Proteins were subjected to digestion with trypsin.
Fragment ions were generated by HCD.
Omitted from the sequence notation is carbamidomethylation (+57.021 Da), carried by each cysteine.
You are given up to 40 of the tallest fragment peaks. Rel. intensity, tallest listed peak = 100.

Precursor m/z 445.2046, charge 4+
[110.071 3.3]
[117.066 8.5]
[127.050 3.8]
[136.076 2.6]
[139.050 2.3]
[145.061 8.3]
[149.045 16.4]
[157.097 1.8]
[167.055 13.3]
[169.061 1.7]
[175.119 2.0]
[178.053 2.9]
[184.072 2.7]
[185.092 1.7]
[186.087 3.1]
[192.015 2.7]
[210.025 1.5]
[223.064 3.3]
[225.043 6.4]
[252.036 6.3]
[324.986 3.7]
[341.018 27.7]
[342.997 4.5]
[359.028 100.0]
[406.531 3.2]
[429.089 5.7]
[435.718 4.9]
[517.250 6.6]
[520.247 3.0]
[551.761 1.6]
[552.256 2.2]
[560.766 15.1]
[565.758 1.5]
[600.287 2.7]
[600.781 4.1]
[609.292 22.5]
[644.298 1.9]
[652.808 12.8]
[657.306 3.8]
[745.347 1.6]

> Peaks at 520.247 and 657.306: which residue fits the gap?
The gap amounts to 137.059; the matching residue is histidine (H) at residue mass 137.059.

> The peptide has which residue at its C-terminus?
It is arginine (R).

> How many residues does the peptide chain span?
19 amino acid residues.

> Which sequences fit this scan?
1) GSGSGQSPSYGRHGSGSGR (confidence 0.99)

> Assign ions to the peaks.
{"y1+": 175.119, "y6+": 520.247, "y7+": 657.306, "y9++": 435.718, "y10++": 517.250, "y11++": 560.766, "y12++": 609.292, "y12+++": 406.531, "y13++": 652.808, "y15++": 745.347, "b2+": 145.061, "y11-H2O++": 551.761, "y12-H2O++": 600.287, "y12-NH3++": 600.781, "y13-NH3++": 644.298, "b2-H2O+": 127.050, "b3-H2O+": 184.072, "a2+": 117.066, "immonium H": 110.071, "immonium Y": 136.076}

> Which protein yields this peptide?
Hornerin (HRNR, Q86YZ3, Homo sapiens), residues 897 to 915.

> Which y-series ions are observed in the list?
y1, y6, y7, y9, y10, y11, y12, y13 and y15.